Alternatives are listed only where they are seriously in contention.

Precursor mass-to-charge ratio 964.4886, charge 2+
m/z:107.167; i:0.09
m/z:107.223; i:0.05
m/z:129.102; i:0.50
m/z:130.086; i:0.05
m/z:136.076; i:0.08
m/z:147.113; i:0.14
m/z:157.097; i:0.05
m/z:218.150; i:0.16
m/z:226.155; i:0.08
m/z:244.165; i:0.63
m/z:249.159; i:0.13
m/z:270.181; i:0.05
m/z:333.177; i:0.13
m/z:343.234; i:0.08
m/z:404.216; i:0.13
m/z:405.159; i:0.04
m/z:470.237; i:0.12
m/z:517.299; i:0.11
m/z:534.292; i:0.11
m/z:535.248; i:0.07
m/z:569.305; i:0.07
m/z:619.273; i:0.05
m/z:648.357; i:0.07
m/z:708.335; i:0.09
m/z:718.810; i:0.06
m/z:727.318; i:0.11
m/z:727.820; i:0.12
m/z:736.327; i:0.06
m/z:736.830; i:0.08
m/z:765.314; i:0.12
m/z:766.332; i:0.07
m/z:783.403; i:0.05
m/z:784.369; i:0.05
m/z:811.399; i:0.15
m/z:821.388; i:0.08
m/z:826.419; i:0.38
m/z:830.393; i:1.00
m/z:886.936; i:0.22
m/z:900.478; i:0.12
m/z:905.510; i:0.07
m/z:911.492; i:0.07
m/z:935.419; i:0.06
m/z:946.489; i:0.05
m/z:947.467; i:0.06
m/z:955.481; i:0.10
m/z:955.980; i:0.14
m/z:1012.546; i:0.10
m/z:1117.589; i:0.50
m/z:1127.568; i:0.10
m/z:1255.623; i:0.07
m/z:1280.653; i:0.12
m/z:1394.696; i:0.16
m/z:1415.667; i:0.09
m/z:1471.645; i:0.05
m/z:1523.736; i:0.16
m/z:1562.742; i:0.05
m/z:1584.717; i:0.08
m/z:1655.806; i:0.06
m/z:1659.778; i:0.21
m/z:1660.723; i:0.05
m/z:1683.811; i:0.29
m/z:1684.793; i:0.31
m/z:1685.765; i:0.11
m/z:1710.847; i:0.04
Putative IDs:
- YIKENYPDQFIIADAK	90%
Mods: none
Elemental formula: C90H134N20O27
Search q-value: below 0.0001
Residues the ladder does not order: Y1-I2, P7-D8, Q9-I11
Matched peaks: 129.10 y1-H2O; 130.09 y1-NH3; 136.08 immonium Y; 147.11 y1; 218.15 y2; 249.16 a2; 333.18 y3; 404.22 y4; 517.30 y5; 534.29 b4; 535.25 int(KENY); 783.40 a6; 811.40 b6; 826.42 y14^2+; 905.51 y8; 955.48 precursor-H2O^2+; 955.98 precursor-NH3^2+; 1117.59 y10; 1280.65 y11; 1394.70 y12; 1523.74 y13; 1710.85 b14
Probably co-isolated: GVLPFC(+57.02)QDTGTAIVHGEK (2+), giving 157.10 b2; 270.18 b3; 470.24 y4; 569.31 y5; 911.49 y9; 1012.55 y10; 1127.57 y11; 1255.62 y12; 1415.67 y13; 1659.78 y15

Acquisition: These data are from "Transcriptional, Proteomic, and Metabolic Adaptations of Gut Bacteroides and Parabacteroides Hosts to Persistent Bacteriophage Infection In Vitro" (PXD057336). Digestion was done with trypsin. The instrument in this experiment was Orbitrap Exploris 480; ions were fragmented by HCD.